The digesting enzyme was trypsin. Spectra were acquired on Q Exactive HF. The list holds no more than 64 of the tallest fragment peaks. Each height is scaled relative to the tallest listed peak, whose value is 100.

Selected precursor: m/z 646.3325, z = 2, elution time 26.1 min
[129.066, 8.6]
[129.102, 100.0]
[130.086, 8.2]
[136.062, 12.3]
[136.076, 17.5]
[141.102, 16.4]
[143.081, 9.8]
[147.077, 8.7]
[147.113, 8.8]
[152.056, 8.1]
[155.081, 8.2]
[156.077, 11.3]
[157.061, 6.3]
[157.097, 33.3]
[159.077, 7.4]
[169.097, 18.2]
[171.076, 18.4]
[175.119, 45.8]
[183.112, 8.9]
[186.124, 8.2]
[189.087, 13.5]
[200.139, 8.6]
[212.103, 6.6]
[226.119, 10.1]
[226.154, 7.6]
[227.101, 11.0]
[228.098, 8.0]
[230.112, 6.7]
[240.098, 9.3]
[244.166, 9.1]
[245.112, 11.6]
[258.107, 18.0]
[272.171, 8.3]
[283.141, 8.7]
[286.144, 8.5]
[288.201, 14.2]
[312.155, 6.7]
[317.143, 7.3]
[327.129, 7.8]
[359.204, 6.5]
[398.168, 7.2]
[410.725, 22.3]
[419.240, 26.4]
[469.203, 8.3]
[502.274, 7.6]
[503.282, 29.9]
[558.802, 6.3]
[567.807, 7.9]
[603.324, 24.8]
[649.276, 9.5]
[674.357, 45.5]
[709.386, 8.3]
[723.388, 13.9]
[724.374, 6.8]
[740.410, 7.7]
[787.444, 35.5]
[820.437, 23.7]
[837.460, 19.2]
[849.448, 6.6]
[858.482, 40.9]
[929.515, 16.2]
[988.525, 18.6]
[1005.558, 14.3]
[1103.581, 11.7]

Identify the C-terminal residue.
Arginine (R)

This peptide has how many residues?
The peptide has 14 residues.

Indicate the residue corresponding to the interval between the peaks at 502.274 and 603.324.
For a gap of 101.050, the match is threonine (T), with residue mass 101.048.

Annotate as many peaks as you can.
y1 +R: 175.119
y5: 502.274
y6 +T: 603.324
y7 +A: 674.357
y8 +L: 787.444
y9 +A: 858.482
y10 +A: 929.515
y12 +SS: 1103.581
b2 +ST: 189.087
b2-H2O: 171.076
b3-H2O: 258.107
int. SAA-H2O: 212.103
int. SAA: 230.112
int. SSAA: 317.143

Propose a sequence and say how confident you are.
#1 STSSAALATQGAAR (99%)

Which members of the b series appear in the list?
b2.

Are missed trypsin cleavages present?
No missed sites.

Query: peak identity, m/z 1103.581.
mz=1103.581; ion=y12; description=the last 12 residues (SSAALATQGAAR), charge 1+

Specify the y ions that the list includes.
y1, y5, y6, y7, y8, y9, y10 and y12.